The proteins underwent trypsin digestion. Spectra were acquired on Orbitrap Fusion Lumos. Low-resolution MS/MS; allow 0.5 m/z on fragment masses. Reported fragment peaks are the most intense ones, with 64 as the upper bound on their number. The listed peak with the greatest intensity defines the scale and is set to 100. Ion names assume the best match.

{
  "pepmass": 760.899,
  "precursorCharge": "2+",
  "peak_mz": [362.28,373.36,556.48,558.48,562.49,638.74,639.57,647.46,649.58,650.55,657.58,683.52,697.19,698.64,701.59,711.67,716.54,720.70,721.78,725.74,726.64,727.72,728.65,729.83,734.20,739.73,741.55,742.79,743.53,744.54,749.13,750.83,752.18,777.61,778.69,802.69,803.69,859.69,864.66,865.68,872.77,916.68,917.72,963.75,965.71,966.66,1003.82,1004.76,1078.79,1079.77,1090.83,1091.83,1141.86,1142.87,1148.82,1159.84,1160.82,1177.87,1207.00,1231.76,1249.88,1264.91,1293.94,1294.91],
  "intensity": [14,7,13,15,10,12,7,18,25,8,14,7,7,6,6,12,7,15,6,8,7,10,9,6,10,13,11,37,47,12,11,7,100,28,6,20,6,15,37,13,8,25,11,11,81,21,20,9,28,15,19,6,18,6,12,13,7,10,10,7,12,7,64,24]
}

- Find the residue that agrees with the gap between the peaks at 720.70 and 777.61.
  gap=56.91; residue=glycine (G); residue mass=57.02

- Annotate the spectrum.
    362.28 y3 +SQK
  562.49 y5 +SI
  649.58 y6 +S
  720.70 y7 +A
  777.61 y8 +G
  864.66 y9 +S
  965.71 y10 +T
  1078.79 y11 +L
  1293.94 y13 +SQ
  647.46 y13++
  711.67 y14++ +Q
  556.48 b5
  657.58 b6 +T
  872.77 b9 +SGA
  1159.84 b12 +SSI
  1141.86 b12-H2O
  716.54 a7
  752.18 precursor-H2O++
  650.55 y6 iso1
  721.78 y7 iso1
  778.69 y8 iso1
  865.68 y9 iso1
  966.66 y10 iso1
  1079.77 y11 iso1
  1160.82 b12 iso1
  1294.91 y13 iso1

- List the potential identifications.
  VQSQLTSGASSISQK, probability 99%

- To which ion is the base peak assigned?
  It is precursor-H2O++ at m/z 752.18: the whole peptide after loss of water.

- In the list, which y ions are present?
  y3, y5, y6, y7, y8, y9, y10, y11, y13 and y14.